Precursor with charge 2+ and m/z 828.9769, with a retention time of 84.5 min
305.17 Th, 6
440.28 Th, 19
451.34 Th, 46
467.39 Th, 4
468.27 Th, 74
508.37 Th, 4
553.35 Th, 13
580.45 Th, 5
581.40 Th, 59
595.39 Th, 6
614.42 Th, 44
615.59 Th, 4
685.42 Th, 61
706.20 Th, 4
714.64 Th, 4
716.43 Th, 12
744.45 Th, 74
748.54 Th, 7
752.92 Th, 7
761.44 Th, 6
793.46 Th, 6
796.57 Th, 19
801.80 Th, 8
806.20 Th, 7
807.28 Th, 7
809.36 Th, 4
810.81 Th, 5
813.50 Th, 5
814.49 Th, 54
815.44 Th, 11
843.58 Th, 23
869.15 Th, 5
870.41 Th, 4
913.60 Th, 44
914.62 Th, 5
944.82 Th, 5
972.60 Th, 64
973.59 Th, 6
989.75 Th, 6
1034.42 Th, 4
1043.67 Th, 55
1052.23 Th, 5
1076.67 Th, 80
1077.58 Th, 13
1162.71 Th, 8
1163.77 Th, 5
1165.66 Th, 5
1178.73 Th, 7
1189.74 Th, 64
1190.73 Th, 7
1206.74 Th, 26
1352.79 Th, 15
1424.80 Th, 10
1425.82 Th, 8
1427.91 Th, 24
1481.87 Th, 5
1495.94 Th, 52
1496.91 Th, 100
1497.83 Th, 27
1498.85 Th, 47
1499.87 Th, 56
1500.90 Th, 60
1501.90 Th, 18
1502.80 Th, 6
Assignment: (tmtpro)-YIYVEAYK(tmtpro) (confident)
Calculated monoisotopic mass: 1655.9420 Da; Explained intensity: 61%; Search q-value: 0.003; Source protein: Transcription elongation factor SPT5 (SUPT5H, O00267); Position in protein: 224-231; Protein's organism: Homo sapiens; Specificity: one end was not made by the enzyme
Marked peaks: 451.34 y1 | 614.42 y2 | 685.42 y3 | 814.49 y4 | 913.60 y5 | 1076.67 y6 | 1189.74 y7 | 595.39 y7 2+ | 468.27 b1 | 581.40 b2 | 744.45 b3 | 843.58 b4 | 972.60 b5 | 1043.67 b6 | 1206.74 b7 | 796.57 y4-H2O | 440.28 a1 | 553.35 a2 | 716.43 a3 | 1178.73 a7 | 615.59 y2 M+1 | 815.44 y4 M+1 | 914.62 y5 M+1 | 973.59 b5 M+1 | 1077.58 y6 M+1 | 1190.73 y7 M+1

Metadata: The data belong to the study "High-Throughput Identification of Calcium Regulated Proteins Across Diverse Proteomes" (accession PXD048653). Species of origin: Homo sapiens. Recorded for this sample: strain: HEK293T; material: cell lysate, soluble fraction after heating; treatment: thermal gradient 42-62 °C (PISA); fraction: 2. The protease here was trypsin. Fragmentation: CID; instrument: Orbitrap Eclipse. Low-resolution MS/MS; allow 0.5 m/z on fragment masses.